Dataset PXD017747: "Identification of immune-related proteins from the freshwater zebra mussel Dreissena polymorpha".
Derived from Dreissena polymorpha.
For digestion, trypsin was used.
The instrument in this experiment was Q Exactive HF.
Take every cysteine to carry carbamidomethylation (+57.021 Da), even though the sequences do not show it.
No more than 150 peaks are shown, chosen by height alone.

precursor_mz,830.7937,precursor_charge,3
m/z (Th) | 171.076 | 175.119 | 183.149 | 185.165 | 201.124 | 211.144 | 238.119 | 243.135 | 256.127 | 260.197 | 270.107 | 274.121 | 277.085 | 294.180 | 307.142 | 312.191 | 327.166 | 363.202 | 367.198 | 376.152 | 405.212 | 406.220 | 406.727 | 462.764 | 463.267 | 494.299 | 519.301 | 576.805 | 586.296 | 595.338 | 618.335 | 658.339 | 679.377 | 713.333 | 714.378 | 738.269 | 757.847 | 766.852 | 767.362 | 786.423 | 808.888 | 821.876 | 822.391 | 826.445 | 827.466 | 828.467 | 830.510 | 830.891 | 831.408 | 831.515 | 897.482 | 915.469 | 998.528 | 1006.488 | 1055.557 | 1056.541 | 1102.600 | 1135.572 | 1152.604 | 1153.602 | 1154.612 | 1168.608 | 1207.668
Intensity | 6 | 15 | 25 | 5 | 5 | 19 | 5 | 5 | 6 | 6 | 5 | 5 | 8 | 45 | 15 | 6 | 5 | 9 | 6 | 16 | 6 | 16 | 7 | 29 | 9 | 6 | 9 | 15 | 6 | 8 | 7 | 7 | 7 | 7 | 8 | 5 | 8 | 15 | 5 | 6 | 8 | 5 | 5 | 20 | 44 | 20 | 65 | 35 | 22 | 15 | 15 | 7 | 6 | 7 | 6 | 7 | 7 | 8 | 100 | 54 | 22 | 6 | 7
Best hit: M[Oxidation]EVKLPLPLTSLPGTAFANAYIK
How sure: 0.99
Mods: oxidation on M1
Monoisotopic mass: 2489.3604 Da
Precursor mass error: -0.4 ppm
Intensity explained: 60%
Backbone bonds with an ion: 14 of 22
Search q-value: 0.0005
Neutral mass: 2489.359 Da
Stretches of unproven order: M1-E2, K4-P6, T10-L12, A18-N19, A20-Y21, I22-K23
Peak annotations:
1152.604 → y(11)
1153.602 → y(11)+i
294.180 → internal-PLT-H2O
827.466 → b(7)
462.764 → b(8)(2+)
183.149 → internal-LP-CO
1154.612 → y(11)+2i
826.445 → y(7)
828.467 → b(7)+i
211.144 → internal-LP
376.152 → b(3)
897.482 → y(8)
576.805 → y(11)(2+)
463.267 → b(8)(2+)+i
519.301 → b(9)(2+)
714.378 → b(6)
277.085 → b(2)
1135.572 → y(11)-NH3
679.377 → y(6)
1207.668 → b(11)-H2O
998.528 → y(9)
312.191 → internal-PLT
494.299 → y(4)
405.212 → y(7)-NH3(2+)
260.197 → y(2)
1055.557 → y(10)
256.127 → internal-PGT
238.119 → internal-PGT-H2O
201.124 → internal-SL
327.166 → internal-PGTA